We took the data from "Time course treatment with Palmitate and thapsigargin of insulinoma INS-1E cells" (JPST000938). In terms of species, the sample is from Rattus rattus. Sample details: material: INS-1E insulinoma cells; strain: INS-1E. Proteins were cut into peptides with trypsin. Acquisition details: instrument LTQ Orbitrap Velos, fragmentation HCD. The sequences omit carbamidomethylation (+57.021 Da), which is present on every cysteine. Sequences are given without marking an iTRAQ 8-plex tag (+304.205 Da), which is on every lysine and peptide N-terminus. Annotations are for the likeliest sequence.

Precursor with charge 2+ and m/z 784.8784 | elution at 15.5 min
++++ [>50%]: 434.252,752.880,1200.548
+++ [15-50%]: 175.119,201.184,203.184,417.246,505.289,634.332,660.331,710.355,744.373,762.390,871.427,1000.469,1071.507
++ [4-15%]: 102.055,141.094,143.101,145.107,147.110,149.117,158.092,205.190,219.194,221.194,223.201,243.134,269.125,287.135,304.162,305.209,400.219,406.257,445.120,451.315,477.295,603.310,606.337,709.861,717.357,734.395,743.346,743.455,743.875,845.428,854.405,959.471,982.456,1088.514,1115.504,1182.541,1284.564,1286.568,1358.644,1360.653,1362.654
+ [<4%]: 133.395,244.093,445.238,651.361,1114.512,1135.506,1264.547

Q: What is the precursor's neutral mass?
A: By the relation M = (m/z − 1.00728) × 2, M is 1567.742 Da.

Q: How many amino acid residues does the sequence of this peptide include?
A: Number of residues: 11.

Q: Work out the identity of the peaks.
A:
* 175.12 = y1 +R
* 304.16 = y2 +E
* 417.25 = y3 +L
* 603.31 = y5 +GE
* 660.33 = y6 +G
* 1135.51 = y10
* 434.25 = b1 +E
* 505.29 = b2 +A
* 634.33 = b3 +E
* 762.39 = b4 +Q
* 158.09 = y1-NH3
* 287.14 = y2-NH3
* 400.22 = y3-NH3
* 871.43 = y8-CH4SO
* 1000.47 = y9-CH4SO
* 1071.51 = y10-CH4SO
* 845.43 = b5-CH4SO
* 959.47 = b7-CH4SO
* 1088.51 = b8-CH4SO
* 406.26 = a1
* 477.30 = a2
* 606.34 = a3
* 734.40 = a4
* 752.88 = precursor-CH4SO^2+
* 244.09 = int(GGE)
* 102.06 = imm. E
* 305.21 = intact tag

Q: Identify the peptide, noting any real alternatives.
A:
1. EAEQM[+15.9949]GGELER, probability 99%

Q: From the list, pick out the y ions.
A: y1, y2, y3, y5, y6 and y10.

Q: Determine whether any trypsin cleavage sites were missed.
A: None present.

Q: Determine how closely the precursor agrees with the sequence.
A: m/z (calc) = 784.8800; error = -2.1 ppm.

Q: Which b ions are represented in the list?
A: b1, b2, b3 and b4.